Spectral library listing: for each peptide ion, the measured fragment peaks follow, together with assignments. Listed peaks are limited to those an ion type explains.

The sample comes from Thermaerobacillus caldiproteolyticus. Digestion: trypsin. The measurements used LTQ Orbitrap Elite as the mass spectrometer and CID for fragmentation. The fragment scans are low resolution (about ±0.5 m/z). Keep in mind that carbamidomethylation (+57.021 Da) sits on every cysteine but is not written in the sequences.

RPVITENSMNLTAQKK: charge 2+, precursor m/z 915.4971
{567.23, 9} <b5>, {696.40, 16} <b6>, {842.67, 20} <b15++>, {879.48, 13} <b8-H2O>,
{897.46, 100} <b8>, {906.76, 33} <precursor-H2O++>, {1028.49, 12} <b9>, {1029.52, 9} <b9 isotope>,
{1142.52, 14} <b10>, {1255.62, 22} <b11>, {1256.62, 11} <b11 isotope>, {1356.68, 17} <b12>,
{1357.68, 10} <b12 isotope>, {1427.73, 34} <b13>, {1428.70, 13} <b13 isotope>, {1555.80, 25} <b14>,
{1556.81, 26} <b14 isotope>
Confidence in the match: near certain

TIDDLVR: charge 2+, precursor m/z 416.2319
{187.09, 35} <a2>, {215.08, 23} <b2>, {330.19, 3} <b3>, {502.31, 3} <y4>,
{617.36, 100} <y5>, {618.32, 26} <y5 isotope>
Confidence in the match: near certain